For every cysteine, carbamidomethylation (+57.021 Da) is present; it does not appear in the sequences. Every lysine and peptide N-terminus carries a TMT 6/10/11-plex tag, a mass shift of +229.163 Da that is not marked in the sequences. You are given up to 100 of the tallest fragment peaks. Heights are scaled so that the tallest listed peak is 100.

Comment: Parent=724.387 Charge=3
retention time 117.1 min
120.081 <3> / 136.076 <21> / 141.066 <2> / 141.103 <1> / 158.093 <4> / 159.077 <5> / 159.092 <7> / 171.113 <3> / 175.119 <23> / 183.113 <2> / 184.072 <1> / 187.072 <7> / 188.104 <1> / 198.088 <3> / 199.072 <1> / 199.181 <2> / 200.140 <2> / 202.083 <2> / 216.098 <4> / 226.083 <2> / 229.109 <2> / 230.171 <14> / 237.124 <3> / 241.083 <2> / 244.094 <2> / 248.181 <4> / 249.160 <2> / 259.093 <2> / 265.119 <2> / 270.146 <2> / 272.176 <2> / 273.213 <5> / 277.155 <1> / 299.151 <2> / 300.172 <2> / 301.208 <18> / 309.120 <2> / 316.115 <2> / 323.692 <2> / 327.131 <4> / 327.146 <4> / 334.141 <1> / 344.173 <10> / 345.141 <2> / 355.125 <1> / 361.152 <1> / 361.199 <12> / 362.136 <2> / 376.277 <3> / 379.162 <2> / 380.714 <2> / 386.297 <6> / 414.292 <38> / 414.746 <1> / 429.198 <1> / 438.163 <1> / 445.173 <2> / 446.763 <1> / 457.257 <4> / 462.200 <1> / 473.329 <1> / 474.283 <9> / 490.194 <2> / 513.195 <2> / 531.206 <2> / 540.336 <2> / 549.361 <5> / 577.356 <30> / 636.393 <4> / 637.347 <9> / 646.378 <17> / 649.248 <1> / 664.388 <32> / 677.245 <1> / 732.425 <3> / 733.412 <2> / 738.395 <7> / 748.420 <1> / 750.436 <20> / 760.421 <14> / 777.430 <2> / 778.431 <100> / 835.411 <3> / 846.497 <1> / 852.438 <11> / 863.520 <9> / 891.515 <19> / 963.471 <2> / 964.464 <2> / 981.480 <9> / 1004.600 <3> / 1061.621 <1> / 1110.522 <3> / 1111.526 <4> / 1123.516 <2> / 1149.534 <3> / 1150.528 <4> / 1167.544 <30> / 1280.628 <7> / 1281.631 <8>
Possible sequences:
1. ALYSNILGEENTYLWR (99%)
Elemental formula: C97[13C]4H152N23[15N]O29 | Calculated monoisotopic mass: 2170.1262 Da | Bond coverage: 15 of 15 | Protein: Solute carrier family 25 member 3 (Slc25a3, Q8VEM8) | Location: 141-156 | Protein's organism: Mus musculus | Precursor neutral mass: 2170.139 Da | Order not fixed by the main ion series: none
Marked peaks: {"175.119": "y1", "361.199": "y2", "474.283": "y3", "637.347": "y4", "738.395": "y5", "852.438": "y6", "981.480": "y7", "1110.522": "y8", "1167.544": "y9", "1280.628": "y10", "301.208": "b1", "414.292": "b2", "577.356": "b3", "664.388": "b4", "778.431": "b5", "891.515": "b6", "1004.600": "b7", "1061.621": "b8", "158.093": "y1-NH3", "344.173": "y2-NH3", "457.257": "y3-NH3", "835.411": "y6-NH3", "963.471": "y7-H2O", "1149.534": "y9-H2O", "1150.528": "y9-NH3", "646.378": "b4-H2O", "760.421": "b5-H2O", "273.213": "a1", "386.297": "a2", "549.361": "a3", "636.393": "a4", "750.436": "a5", "863.520": "a6", "159.077": "int GE-CO", "171.113": "int LG", "184.072": "int SN-H2O", "187.072": "int GE", "188.104": "int NT-CO", "198.088": "int NT-H2O", "202.083": "int SN", "216.098": "int NT", "226.083": "int EN-H2O", "237.124": "int TY-CO", "241.083": "int EE-H2O", "244.094": "int EN", "249.160": "int LY-CO", "259.093": "int EE", "265.119": "int TY", "272.176": "int LW-CO", "277.155": "int LY", "300.172": "int LW", "316.115": "int GEE", "327.131": "int ENT-H2O", "345.141": "int ENT", "361.152": "int NTY-H2O", "379.162": "int NTY", "429.198": "int LGEE", "136.076": "imm. Y", "159.092": "imm. W", "230.171": "whole tag", "1111.526": "y8 M+1", "1281.631": "y10 M+1"}

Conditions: The sample under study is from Mus musculus. Sample conditions: material: spinal cord, Triton X-100 insoluble fraction; extract: 0.5% Triton X-100 insoluble fraction. Proteins were proteolysed with trypsin. Instrument: Orbitrap Fusion Lumos.